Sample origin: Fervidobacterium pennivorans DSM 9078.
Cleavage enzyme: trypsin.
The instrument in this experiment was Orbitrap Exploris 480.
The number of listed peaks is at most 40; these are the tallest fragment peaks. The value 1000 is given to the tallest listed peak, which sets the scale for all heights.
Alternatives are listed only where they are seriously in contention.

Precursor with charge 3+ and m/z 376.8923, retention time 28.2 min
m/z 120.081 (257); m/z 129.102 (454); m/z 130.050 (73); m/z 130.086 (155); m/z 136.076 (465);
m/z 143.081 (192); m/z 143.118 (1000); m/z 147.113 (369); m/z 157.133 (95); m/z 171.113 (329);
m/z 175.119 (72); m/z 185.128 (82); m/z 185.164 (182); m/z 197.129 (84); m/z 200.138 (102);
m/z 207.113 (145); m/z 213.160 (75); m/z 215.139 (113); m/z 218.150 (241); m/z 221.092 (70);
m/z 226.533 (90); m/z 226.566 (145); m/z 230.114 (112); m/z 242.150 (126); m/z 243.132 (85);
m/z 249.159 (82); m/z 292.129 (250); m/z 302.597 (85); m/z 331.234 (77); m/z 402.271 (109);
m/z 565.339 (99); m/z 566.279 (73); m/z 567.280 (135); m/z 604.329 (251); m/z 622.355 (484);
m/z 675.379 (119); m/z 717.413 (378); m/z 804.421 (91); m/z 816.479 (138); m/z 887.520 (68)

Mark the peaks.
{"y1": 147.113, "y5": 604.329, "y6": 717.413, "y7": 816.479, "y8": 887.520, "b2": 171.113, "b3": 242.150, "y1-H2O": 129.102, "y1-NH3": 130.086, "a2": 143.118}

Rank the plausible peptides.
#1 AVAAVLEEAKK (98%)

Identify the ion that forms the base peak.
The identity of the m/z 143.118 peak is a2: the first 2 residues (AV), charge 1+, minus CO.

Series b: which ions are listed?
b2 and b3.

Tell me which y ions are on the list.
y1, y5, y6, y7 and y8.